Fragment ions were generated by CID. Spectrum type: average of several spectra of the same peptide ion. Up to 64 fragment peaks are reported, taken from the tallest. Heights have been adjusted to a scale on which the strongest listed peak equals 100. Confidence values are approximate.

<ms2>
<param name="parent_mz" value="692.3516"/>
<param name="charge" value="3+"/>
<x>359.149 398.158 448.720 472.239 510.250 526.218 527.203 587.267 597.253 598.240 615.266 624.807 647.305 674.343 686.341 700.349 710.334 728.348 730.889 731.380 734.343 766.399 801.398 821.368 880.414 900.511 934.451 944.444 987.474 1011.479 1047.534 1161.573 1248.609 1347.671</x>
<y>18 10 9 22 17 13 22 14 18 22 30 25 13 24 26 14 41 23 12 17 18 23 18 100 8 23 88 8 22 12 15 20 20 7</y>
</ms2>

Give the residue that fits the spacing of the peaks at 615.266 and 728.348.
The gap equals 113.082 and corresponds to leucine or isoleucine (L/I), which has a residue mass of 113.084.

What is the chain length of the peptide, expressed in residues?
The peptide is 19 residues long.

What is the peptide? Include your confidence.
QQSAEAIVSNIISSHFSEK [99%]

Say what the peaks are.
510.250 y4
647.305 y5
734.343 y6
821.368 y7
934.451 y8
1047.534 y9
1161.573 y10
1248.609 y11
624.807 y11++
1347.671 y12
674.343 y12++
730.889 y13++
766.399 y14++
615.266 b6
728.348 b7
398.158 b4-NH3
526.218 b5-H2O
527.203 b5-NH3
597.253 b6-H2O
598.240 b6-NH3
710.334 b7-H2O
587.267 a6
700.349 a7
686.341 prec-H2O+++
359.149 internal-SAEA
731.380 y13++ 13C

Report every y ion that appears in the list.
y4, y5, y6, y7, y8, y9, y10, y11, y12, y13 and y14.